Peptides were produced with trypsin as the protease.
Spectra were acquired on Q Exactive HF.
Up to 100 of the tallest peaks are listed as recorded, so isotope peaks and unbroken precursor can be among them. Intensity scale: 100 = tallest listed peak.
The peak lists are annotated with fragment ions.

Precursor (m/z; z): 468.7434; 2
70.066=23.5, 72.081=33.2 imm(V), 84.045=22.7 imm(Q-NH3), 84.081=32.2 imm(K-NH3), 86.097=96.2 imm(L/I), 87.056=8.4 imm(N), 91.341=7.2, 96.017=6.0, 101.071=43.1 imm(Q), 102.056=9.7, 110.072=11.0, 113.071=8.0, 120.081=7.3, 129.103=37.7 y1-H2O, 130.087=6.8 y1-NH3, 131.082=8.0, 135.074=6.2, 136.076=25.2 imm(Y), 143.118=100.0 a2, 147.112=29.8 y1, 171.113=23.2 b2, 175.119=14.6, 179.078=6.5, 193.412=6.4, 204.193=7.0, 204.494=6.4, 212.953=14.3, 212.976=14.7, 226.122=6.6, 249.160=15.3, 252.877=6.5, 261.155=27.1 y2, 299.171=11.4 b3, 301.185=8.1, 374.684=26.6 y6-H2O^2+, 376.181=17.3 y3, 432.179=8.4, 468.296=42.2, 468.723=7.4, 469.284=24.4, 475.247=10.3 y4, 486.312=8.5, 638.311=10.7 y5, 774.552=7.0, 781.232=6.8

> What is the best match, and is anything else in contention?
GLQYVDNK
Assignment confidence: almost certain, 99%

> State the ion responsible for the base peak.
Identity of m/z 143.118: a2 - the first 2 residues (GL), charge 1+, minus CO.